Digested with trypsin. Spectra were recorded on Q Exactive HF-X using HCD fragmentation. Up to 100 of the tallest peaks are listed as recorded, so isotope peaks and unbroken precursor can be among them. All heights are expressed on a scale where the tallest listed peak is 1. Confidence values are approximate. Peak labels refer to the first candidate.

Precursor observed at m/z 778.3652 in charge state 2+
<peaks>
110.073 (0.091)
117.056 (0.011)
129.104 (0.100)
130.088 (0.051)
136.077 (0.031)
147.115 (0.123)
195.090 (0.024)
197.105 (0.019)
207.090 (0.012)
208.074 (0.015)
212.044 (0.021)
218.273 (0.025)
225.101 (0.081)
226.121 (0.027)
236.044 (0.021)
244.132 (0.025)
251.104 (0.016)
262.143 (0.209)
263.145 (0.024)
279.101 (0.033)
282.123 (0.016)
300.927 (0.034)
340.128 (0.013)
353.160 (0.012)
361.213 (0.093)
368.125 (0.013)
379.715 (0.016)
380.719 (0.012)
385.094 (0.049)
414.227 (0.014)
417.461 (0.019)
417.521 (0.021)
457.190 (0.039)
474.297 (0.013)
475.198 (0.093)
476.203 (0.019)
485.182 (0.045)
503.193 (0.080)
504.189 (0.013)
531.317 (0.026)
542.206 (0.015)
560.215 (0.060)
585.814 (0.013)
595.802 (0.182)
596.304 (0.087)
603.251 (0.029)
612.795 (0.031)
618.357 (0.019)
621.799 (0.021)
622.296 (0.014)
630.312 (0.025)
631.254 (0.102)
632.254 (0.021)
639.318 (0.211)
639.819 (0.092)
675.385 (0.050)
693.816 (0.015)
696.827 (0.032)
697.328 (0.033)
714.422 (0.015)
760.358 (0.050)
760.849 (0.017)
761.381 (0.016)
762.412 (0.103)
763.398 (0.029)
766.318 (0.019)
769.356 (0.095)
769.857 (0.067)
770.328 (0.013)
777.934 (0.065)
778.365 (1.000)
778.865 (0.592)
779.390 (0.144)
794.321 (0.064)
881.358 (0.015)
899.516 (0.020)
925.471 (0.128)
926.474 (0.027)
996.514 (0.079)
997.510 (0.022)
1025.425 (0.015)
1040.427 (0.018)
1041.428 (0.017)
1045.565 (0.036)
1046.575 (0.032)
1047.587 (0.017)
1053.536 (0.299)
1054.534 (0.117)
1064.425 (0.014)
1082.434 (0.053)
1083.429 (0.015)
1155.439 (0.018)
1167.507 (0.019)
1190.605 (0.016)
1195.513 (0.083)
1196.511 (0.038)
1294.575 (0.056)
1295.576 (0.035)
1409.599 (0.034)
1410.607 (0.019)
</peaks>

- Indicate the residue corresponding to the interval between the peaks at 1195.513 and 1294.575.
  Peak-to-peak difference 99.062; matches valine (V), residue mass 99.068.

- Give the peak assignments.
  147.12  y1 +K
262.14  y2 +D
361.21  y3 +V
474.30  y4 +L
531.32  y5 +G
618.36  y6 +S
675.39  y7 +G
762.41  y8 +S
925.47  y9 +Y
996.51  y10 +A
1053.54  y11 +G
1190.61  y12 +H
595.80  y12^2
639.32  y13^2 +S
696.83  y14^2 +D
279.10  b2 +YD
503.19  b4 +SH
560.22  b5 +G
631.25  b6 +A
794.32  b7 +Y
881.36  b8 +S
1025.43  b10 +GS
1082.43  b11 +G
1195.51  b12 +L
1294.58  b13 +V
1409.60  b14 +D
129.10  y1-H2O
130.09  y1-NH3
244.13  y2-H2O
630.31  y13-H2O^2
485.18  b4-H2O
542.21  b5-H2O
1064.43  b11-H2O
251.10  a2
475.20  a4
769.36  prec-H2O^2
778.37  prec^2
195.09  int. HG
197.11  int. SH-CO
207.09  int. SH-H2O
225.10  int. SH
282.12  int. SHG
340.13  int. DSH
353.16  int. SHGA
110.07  immonium H
136.08  immonium Y
263.15  y2 13C
476.20  a4 13C
596.30  y12^2 13C
632.25  b6 13C
639.82  y13^2 13C
697.33  y14^2 13C
769.86  prec-H2O^2 13C
778.87  prec^2 13C
926.47  y9 13C
997.51  y10 13C
1054.53  y11 13C
1083.43  b11 13C
1196.51  b12 13C
1295.58  b13 13C
1410.61  b14 13C

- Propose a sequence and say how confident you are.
  YDSHGAYSGSGLVDK - 0.99

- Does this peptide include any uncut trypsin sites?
  There are none.

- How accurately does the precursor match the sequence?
  From the calculated m/z, 778.3548, an error of +13.4 ppm follows.

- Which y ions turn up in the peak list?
  y1, y2, y3, y4, y5, y6, y7, y8, y9, y10, y11, y12, y13 and y14.